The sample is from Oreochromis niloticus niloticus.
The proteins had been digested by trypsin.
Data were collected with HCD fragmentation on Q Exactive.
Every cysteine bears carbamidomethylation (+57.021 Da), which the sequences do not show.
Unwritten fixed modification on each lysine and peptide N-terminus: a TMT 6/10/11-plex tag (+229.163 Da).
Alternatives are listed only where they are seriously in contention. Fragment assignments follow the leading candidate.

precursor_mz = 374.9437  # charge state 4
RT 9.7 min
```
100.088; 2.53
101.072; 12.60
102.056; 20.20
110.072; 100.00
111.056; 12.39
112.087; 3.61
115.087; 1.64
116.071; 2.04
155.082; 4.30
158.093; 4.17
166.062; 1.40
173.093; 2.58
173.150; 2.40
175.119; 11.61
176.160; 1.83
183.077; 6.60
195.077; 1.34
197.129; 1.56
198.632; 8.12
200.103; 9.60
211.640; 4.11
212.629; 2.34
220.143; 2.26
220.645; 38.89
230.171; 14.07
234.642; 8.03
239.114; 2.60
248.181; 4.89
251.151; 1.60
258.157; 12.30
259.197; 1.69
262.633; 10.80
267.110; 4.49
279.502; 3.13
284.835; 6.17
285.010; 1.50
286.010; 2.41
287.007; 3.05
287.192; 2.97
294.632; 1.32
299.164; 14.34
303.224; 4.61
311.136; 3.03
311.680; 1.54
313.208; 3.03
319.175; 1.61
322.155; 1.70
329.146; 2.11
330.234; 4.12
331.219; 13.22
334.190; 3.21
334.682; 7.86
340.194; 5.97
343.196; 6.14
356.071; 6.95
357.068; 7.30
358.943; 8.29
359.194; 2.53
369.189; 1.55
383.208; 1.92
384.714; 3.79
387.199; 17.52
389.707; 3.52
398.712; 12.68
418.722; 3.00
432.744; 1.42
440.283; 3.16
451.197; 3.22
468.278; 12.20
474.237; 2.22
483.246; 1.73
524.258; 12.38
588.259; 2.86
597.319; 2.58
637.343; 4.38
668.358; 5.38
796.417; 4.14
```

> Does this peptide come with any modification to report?
Yes, the following: oxidation on M9.

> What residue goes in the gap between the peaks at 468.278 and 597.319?
Gap: 129.041 | Match: glutamate (E) | Residue mass: 129.043

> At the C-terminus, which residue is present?
Arginine, R.

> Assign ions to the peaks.
175.119 y1 +R
322.155 y2 +M[Oxidation]
451.197 y3 +E
588.259 y4 +H
294.632 y4++
331.219 b1 +T
468.278 b2 +H
234.642 b2++
597.319 b3 +E
299.164 b3++
668.358 b4 +A
334.682 b4++
796.417 b5 +Q
398.712 b5++
158.093 y1-NH3
258.157 y2-CH4SO
387.199 y3-CH4SO
524.258 y4-CH4SO
262.633 y4-CH4SO++
637.343 y5-CH4SO
389.707 b5-H2O++
303.224 a1
440.283 a2
358.943 prec-CH4SO++++
200.103 internal AQ
239.114 internal HE-CO
251.151 internal IH
267.110 internal HE
311.136 internal EAQ-H2O
329.146 internal EAQ
101.072 Q immonium
102.056 E immonium
110.072 H immonium
112.087 R-NH3 immonium
230.171 tag ion
359.194 prec-CH4SO++++ M+1

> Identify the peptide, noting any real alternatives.
* THEAQIHEM[Oxidation]R - secure, 99%